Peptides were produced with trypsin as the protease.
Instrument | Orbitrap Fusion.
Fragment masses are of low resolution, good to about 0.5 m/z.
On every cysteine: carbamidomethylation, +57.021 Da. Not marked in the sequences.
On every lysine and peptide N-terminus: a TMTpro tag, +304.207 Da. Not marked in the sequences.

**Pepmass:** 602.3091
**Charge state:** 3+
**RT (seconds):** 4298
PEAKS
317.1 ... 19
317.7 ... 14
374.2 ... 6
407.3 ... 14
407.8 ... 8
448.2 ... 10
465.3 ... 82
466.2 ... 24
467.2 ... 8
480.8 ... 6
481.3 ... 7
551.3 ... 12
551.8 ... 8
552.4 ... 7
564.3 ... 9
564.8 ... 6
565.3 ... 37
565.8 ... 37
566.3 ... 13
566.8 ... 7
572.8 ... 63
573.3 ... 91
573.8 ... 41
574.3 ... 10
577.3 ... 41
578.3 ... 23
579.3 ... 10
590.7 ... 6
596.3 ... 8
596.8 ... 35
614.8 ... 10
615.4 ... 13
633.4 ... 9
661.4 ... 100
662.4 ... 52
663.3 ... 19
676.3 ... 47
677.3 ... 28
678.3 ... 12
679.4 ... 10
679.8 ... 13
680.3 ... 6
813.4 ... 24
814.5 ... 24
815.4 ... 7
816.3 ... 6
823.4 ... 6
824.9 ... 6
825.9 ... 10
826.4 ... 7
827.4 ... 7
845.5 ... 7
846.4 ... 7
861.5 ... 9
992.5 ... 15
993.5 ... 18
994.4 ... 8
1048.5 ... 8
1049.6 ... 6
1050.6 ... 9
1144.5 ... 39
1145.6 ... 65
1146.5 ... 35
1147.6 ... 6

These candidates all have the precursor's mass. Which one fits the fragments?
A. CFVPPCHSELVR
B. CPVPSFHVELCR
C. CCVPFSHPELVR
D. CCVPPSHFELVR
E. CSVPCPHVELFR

Select B (CPVPSFHVELCR).

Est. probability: 0.99
Fragment ions:
- y3, 448.2
- y4, 577.3
- y5, 676.3
- y6, 813.4
- y6++, 407.3
- y7++, 480.8
- y9, 1144.5
- y9++, 573.3
- b1, 465.3
- b3, 661.4
- b5, 845.5
- b6, 992.5
- b7++, 565.3
- b8++, 614.8
- b9++, 679.8
- y2-H2O, 317.1
- a3, 633.4
- parent-H2O+++, 596.3
- b1 iso1, 466.2
- b3 iso1, 662.4